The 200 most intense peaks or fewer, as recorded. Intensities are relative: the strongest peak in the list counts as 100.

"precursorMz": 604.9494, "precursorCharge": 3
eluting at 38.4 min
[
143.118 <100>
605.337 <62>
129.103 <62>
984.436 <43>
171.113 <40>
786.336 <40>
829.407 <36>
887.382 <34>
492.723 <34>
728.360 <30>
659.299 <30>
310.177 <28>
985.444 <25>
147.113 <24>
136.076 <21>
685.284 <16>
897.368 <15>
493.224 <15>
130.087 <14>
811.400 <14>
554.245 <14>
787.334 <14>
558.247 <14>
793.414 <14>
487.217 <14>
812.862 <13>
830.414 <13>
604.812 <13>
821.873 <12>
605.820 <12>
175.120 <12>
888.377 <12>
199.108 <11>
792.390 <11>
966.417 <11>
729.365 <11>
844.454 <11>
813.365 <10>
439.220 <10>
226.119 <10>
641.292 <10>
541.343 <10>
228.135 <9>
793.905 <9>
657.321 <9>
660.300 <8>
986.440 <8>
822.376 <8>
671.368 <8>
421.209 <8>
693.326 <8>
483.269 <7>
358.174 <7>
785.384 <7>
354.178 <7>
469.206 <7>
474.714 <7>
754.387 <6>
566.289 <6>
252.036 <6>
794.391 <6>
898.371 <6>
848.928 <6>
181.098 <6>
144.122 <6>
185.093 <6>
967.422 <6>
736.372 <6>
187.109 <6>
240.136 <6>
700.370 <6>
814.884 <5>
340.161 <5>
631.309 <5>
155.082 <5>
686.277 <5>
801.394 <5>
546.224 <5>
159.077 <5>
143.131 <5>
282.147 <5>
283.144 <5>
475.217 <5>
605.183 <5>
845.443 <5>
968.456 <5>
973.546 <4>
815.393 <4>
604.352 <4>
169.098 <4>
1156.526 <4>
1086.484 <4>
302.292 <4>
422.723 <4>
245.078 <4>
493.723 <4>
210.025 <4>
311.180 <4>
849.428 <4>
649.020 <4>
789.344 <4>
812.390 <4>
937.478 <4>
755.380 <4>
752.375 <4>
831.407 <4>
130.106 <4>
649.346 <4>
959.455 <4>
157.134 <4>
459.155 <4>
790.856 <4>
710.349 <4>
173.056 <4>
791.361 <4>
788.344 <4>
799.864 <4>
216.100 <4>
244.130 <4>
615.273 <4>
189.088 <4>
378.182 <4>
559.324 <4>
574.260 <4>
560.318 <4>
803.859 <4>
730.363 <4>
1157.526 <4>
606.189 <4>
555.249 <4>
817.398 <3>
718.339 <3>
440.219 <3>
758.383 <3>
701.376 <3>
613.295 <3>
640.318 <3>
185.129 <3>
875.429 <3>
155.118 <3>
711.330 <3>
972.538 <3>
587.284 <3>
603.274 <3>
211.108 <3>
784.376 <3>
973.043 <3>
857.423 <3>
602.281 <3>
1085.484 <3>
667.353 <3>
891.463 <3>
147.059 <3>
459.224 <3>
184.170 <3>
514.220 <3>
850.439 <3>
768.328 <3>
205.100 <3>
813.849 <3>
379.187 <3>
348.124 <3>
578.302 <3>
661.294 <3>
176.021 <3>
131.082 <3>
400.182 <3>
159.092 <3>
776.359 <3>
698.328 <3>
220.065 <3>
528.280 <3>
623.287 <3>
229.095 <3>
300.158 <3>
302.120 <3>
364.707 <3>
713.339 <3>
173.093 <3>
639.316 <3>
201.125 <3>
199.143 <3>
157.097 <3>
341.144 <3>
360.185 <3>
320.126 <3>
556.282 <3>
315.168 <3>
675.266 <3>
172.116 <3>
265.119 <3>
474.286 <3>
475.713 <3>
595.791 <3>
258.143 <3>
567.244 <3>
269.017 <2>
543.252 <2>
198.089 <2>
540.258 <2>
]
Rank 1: GLGGDKEATPTTMDEYK - 99%
Elemental formula: C76H121N19O30S
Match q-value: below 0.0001
From protein: Thioredoxin domain-containing protein (Esi_0094_0038, D7G910)
Protein's organism: Ectocarpus siliculosus
Neutral mass: 1811.826 Da
Matched peaks: y1-H2O at 129.10; y1-NH3 at 130.09; y1-H2O isotope at 130.11; immonium Y at 136.08; a2 at 143.12; a2 isotope at 144.12; y1 at 147.11; internal AT-H2O at 155.08; b2 at 171.11; b2 isotope at 172.12; internal GD at 173.06; internal AT at 173.09; internal TP-H2O at 181.10; internal TP at 199.11; y3-H2O²⁺ at 211.11; b3 at 228.14; internal KE-H2O at 240.14; internal DK at 244.13; internal DE at 245.08; internal KE at 258.14; internal TPT-H2O at 282.15; internal TPT at 300.16; y2 at 310.18; y2 isotope at 311.18; internal TMD at 348.12; internal GGDK at 358.17; b5 at 400.18; y3-H2O at 421.21; y3 at 439.22; y3 isotope at 440.22; y8²⁺ at 492.72; y8²⁺ isotope at 493.22; y8²⁺ 2nd isotope at 493.72; b6 at 528.28; internal PTTMD at 546.22; y4 at 554.25; y4 isotope at 555.25; b7-H2O at 639.32; b7 at 657.32; internal PTTMDE at 675.27; y5 at 685.28; y12-H2O²⁺ at 698.33; b8-H2O at 710.35; b8-NH3 at 711.33; b8 at 728.36; b8 isotope at 729.37; b8 2nd isotope at 730.36; y6-H2O at 768.33; y6 at 786.34; y6 isotope at 787.33; y6 2nd isotope at 788.34; b9-H2O at 811.40; y15-H2O²⁺ at 812.86; y15-H2O²⁺ isotope at 813.37; y15²⁺ at 821.87; y15²⁺ isotope at 822.38; b9 at 829.41; b9 isotope at 830.41; y7 at 887.38; y7 isotope at 888.38; y8 at 984.44; y8 isotope at 985.44; y8 2nd isotope at 986.44; y9 at 1085.48; y10 at 1156.53; y10 isotope at 1157.53

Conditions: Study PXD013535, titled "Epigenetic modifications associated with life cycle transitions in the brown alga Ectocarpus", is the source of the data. This sample is of Ectocarpus siliculosus origin. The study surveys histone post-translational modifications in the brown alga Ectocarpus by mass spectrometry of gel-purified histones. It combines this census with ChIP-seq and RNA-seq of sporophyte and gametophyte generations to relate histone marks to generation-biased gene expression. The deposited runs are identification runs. Sample details: strain: Ec32; material: histones from isolated nuclei; extract: acid-extracted histones, SDS-PAGE gel band, protease digest. The digest was prepared with trypsin. The fragmentation method was HCD, and the measurements were made on Q Exactive HF-X.